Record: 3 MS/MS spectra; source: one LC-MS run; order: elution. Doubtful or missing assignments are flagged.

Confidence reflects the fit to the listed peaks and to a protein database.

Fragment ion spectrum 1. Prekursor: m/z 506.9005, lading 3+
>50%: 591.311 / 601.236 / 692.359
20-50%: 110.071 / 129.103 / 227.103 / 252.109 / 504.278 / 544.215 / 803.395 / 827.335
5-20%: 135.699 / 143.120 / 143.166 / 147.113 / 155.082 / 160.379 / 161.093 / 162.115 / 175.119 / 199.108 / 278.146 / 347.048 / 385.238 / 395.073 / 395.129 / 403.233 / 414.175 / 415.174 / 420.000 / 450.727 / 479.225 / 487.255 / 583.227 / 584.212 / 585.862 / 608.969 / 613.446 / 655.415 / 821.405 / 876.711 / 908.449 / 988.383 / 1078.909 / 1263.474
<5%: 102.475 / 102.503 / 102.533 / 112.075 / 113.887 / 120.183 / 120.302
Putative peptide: HNYEGPETSTS[Formyl]LR, probability 85%
Mass error: +3.3 ppm | Observed mass: 1517.680 Da
Peaks accounted for: b5 = 601.236, y5 = 591.311, y6 = 692.359, y4 = 504.278, b7 = 827.335, y7-18 = 803.395, immonium H = 110.071, b2 = 252.109, int PE = 227.103, b4 = 544.215, y3 = 403.233, y8-18(2+) = 450.727, b3 = 415.174, y1 = 175.119, y7 = 821.405, b5-18 = 583.227, b7(2+) = 414.175, int GP = 155.082, b5-17 = 584.212, y4-17 = 487.255, int PE-28 = 199.108

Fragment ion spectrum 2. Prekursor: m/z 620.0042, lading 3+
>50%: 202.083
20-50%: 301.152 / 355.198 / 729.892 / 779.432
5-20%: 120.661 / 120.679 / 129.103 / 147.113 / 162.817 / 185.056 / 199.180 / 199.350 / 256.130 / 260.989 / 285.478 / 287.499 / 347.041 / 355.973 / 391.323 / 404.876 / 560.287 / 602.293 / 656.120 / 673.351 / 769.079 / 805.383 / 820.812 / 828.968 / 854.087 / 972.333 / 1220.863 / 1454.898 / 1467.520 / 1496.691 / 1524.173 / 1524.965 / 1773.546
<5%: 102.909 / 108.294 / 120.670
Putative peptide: SNVVLLS[Formyl]AGEKNEQTIK, probability 20%; or SNVVLLSAGEKNEQT[Formyl]IK, probability 15%
Observed mass: 1856.991 Da
Peaks accounted for for the first candidate: b2 = 202.083, b3 = 301.152, y13(2+) = 729.892, y14(2+) = 779.432, y1 = 147.113, b2-17 = 185.056, y15(2+) = 828.968, y12(2+) = 673.351, y1-18 = 129.103

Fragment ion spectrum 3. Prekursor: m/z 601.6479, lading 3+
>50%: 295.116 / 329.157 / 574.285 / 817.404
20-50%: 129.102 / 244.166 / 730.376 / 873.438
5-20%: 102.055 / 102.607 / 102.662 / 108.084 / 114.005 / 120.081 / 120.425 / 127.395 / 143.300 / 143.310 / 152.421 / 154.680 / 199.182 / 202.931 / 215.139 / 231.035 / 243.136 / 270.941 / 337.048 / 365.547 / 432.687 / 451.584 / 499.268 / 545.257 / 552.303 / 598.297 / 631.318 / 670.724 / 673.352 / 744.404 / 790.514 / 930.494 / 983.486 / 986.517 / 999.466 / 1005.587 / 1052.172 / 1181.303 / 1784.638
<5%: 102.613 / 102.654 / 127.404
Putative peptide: MKEEIIELSGVS[Formyl]SQPK, probability 45%; or MKEEIIELSGVSS[Formyl]QPK, probability 40%
Observed mass: 1801.922 Da
Peaks accounted for for the first candidate: y8 = 817.404, y5 = 574.285, b7 = 873.438, y7 = 730.376, y2 = 244.166, y1-18 = 129.102, y9 = 930.494, b6 = 744.404, b5 = 631.318, y6 = 673.352, b8 = 986.517, immonium E = 102.055

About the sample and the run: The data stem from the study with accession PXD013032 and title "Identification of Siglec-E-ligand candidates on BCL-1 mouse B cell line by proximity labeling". Organism of origin: Mus musculus. Sample conditions: strain: BCL-1; material: B cell line cells; treatment: Siglec-E-Fc bait; extract: streptavidin-enriched biotinylated proteins; fraction: gel area 5. Protease used: trypsin. Fragmentation by HCD; spectra measured on Orbitrap Fusion.